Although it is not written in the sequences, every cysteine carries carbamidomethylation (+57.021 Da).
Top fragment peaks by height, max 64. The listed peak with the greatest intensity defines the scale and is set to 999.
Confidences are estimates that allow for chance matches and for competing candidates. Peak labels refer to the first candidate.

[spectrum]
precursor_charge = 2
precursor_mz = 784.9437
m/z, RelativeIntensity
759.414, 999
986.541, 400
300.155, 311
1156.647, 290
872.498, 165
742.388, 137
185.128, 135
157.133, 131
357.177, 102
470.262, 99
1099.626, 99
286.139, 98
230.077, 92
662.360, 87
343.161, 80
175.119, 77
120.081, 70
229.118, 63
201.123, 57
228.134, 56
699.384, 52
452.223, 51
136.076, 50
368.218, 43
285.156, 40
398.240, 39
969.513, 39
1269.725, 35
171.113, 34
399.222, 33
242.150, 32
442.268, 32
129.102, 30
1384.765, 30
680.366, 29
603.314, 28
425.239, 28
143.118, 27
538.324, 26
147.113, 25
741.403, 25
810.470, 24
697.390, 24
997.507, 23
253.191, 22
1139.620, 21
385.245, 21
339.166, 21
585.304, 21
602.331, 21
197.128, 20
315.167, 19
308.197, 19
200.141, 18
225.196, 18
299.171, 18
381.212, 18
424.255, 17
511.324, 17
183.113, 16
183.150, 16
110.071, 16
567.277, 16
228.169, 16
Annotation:
  175.119 y(1) +R
  452.223 y(4) +GGY
  662.360 y(6) +PL
  759.414 y(7) +P
  872.498 y(8) +L
  986.541 y(9) +N
  1099.626 y(10) +I
  1156.647 y(11) +G
  1269.725 y(12) +L
  1384.765 y(13) +D
  185.128 b(2) +AL
  300.155 b(3) +D
  470.262 b(5) +LG
  697.390 b(7) +IN
  810.470 b(8) +L
  742.388 y(7)-17
  969.513 y(9)-17
  1139.620 y(11)-17
  680.366 b(7)-17
  157.133 a(2)
  442.268 a(5)
  143.118 int(LG-28)
  171.113 int(LG)
  200.141 int(IN-28)
  201.123 int(LD-28)
  228.134 int(IN)
  229.118 int(LD)
  285.156 int(GIN)
  286.139 int(DLG)
  308.197 int(LPP)
  398.240 int(LGIN)
  399.222 int(LDLG)
  585.304 int(PPLGGY)
  136.076 immonium Y
Top hit: ALDLGINLPPLGGYR
Reliability: near certain, 99%
Runners-up: none found
Elemental formula: C72H117N19O20; Monoisotopic mass: 1567.8722 Da; Precursor error: +0.4 ppm; Share of listed intensity explained: 80%; Bonds covered: 10 of 14; Protein match: Peroxiredoxin-5 (LOC118264970, A0A2H1VLR7); Observed mass: 1567.873 Da; Residues the ladder does not order: A1-L2, P10-L11, G12-Y14

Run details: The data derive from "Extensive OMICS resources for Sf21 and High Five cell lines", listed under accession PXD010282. Species listed for the study: Spodoptera frugiperda and Trichoplusia ni. Recorded for this sample: strain: Sf21; material: cells; extract: tryptic peptides, high pH reversed-phase prefractionated; method: MaxQuant Andromeda peak list, HCD FTMS. Proteolysis: trypsin. The software merged each recognised isotope cluster into one peak at charge 1.